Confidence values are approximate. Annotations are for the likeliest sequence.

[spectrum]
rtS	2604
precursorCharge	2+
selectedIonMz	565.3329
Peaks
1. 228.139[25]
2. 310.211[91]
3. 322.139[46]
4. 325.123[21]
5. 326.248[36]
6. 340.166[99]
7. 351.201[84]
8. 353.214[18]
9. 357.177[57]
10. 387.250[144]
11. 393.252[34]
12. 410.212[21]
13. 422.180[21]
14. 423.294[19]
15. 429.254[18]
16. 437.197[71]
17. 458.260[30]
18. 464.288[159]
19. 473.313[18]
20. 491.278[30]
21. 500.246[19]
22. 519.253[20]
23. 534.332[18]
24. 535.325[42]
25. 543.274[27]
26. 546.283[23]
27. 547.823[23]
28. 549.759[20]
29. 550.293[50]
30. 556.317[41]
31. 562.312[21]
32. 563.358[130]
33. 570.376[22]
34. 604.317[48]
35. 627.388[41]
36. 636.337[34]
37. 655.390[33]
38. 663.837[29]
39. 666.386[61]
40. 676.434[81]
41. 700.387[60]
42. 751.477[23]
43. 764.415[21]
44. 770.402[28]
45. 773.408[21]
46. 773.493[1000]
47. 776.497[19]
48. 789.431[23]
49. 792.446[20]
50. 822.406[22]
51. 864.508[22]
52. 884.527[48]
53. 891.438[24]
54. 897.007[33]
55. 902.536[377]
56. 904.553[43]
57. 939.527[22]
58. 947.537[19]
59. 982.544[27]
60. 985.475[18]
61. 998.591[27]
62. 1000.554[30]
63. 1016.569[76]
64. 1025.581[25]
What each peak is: y3+ +FGK (351.201), y4+ +I (464.288), y5+ +V (563.358), y6+ +L (676.434), y7+ +P (773.493), y7++ (387.250), y8+ +E (902.536), y9+ +N (1016.569), b3+ +LNE (357.177), b6+ +PLV (666.386), y8-H2O+ (884.527), b4-NH3+ (437.197), b5-NH3+ (550.293), internal PLV (310.211), internal PLVI (423.294), internal LVIF (473.313), internal PLVIFG (627.388)
Plausible peptides:
1) LNEPLVIFGK | secure, 99%
Chemical formula: C54H88N12O14; Calculated mass: 1128.6543 Da; Precursor error: -2.7 ppm; Share of listed intensity explained: 65%; Cleavages seen: 7 of 9; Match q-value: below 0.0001; Species: Flavobacterium johnsoniae; Measured neutral mass: 1128.651 Da; Order not shown by the fragments: F8-K10

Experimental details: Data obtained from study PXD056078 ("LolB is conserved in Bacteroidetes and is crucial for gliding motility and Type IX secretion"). This one is from Flavobacterium johnsoniae. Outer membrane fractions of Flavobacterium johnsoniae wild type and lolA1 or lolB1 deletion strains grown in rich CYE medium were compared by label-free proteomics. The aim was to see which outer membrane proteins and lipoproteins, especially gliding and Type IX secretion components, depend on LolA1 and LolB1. Cleaved with trypsin. These spectra were measured on timsTOF Pro.